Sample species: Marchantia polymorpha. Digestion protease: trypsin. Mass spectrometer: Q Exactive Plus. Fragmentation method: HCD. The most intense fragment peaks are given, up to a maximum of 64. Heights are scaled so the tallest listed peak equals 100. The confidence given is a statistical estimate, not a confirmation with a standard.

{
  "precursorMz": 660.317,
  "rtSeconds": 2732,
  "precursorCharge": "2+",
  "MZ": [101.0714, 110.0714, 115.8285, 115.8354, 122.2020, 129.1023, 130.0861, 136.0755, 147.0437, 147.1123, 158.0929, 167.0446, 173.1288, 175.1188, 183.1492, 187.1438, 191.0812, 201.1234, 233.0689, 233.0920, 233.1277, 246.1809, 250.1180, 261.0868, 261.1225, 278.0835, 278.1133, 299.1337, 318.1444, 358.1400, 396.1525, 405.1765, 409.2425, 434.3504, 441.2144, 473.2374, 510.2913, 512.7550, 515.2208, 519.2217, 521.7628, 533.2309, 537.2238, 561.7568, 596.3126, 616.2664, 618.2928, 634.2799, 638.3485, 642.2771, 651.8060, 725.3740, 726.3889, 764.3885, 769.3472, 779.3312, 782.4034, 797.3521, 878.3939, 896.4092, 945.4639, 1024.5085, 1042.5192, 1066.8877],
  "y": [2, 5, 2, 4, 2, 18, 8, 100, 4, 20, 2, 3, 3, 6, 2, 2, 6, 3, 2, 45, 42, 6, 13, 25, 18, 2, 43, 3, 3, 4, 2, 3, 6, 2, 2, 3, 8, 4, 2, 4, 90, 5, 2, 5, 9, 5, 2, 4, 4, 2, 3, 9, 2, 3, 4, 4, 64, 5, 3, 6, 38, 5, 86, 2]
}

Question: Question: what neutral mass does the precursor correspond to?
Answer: A neutral mass of 1318.619 Da follows from (m/z − 1.00728) × 2.

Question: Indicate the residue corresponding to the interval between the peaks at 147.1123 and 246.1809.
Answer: For a gap of 99.0686, the match is valine (V), with residue mass 99.0684.

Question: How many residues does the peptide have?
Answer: 11 residues long.

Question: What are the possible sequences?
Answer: YNPYGSQTYVK
Posterior probability: 99%

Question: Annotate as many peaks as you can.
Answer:
imm Q: 101.0714
y1-H2O: 129.1023
y1-NH3: 130.0861
imm Y: 136.0755
y1: 147.1123
internal PY-CO: 233.1277
y2: 246.1809
a2: 250.1180
b2-NH3: 261.0868
internal PY: 261.1225
b2: 278.1133
internal PYG: 318.1444
b3-NH3: 358.1400
internal PYGS: 405.1765
y3: 409.2425
y8 2+: 473.2374
y4: 510.2913
y9-H2O 2+: 512.7550
y9 2+: 521.7628
internal PYGSQ: 533.2309
internal PYGSQT: 634.2799
y5: 638.3485
p-NH3 2+: 651.8060
y6: 725.3740
y7-H2O: 764.3885
y7: 782.4034
y8: 945.4639
y9-H2O: 1024.5085
y9: 1042.5192

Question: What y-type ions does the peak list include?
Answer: y1, y2, y3, y4, y5, y6, y7, y8 and y9.

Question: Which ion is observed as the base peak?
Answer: mz=136.0755; ion=imm Y; description=the immonium ion of tyrosine